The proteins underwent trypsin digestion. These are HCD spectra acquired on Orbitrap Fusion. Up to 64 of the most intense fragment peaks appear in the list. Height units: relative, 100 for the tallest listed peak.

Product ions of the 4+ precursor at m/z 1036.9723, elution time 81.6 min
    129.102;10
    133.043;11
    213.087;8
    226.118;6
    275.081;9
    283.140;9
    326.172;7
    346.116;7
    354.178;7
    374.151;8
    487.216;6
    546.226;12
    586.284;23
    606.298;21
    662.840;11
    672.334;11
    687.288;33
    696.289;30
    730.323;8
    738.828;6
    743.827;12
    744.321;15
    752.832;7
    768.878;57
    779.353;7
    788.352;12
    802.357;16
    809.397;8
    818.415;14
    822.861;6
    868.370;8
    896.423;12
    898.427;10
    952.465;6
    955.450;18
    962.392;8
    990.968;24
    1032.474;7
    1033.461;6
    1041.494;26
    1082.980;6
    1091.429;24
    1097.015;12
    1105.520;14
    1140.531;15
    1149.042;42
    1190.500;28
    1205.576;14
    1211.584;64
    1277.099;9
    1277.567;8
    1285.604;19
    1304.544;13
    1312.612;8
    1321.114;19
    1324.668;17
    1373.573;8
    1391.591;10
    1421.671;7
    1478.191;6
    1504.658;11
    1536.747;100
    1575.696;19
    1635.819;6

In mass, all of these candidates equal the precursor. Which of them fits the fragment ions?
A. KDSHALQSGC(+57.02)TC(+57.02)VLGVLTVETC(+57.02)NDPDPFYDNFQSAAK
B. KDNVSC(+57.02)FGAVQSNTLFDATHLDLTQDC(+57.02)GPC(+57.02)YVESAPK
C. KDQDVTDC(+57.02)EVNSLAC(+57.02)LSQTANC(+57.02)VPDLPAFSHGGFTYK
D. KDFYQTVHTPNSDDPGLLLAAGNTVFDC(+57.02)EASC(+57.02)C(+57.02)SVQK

Choice C, KDQDVTDC(+57.02)EVNSLAC(+57.02)LSQTANC(+57.02)VPDLPAFSHGGFTYK.

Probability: 99%
Ion assignments:
ion	m/z
y1-H2O	129.102
imm(C(cam))	133.043
internal-PD	213.087
b2-H2O	226.118
internal-NC(+57.02)	275.081
internal-PDL	326.172
internal-ANC(+57.02)	346.116
b3-H2O	354.178
internal-NC(+57.02)V	374.151
b4	487.216
b9++	546.226
b5	586.284
y11++	606.298
y12++	662.840
y6	672.334
b12-H2O++	687.288
b12++	696.289
b13-H2O++	743.827
b13-NH3++	744.321
b13++	752.832
y14++	768.878
b14-H2O++	779.353
b14++	788.352
b7	802.357
y7	809.397
y15++	818.415
b15++	868.370
y8	896.423
y16++	898.427
y17++	955.450
b8	962.392
y18++	990.968
y19++	1041.494
b19++	1082.980
b9	1091.429
y20-NH3++	1097.015
y20++	1105.520
y21-NH3++	1140.531
y21++	1149.042
b10	1190.500
y22++	1205.576
y11	1211.584
y23++	1285.604
b11	1304.544
y24-NH3++	1312.612
y24++	1321.114
y12	1324.668
b12-H2O	1373.573
b12	1391.591
y13-H2O	1421.671
y27++	1478.191
b13	1504.658
y14	1536.747
b14	1575.696
y15	1635.819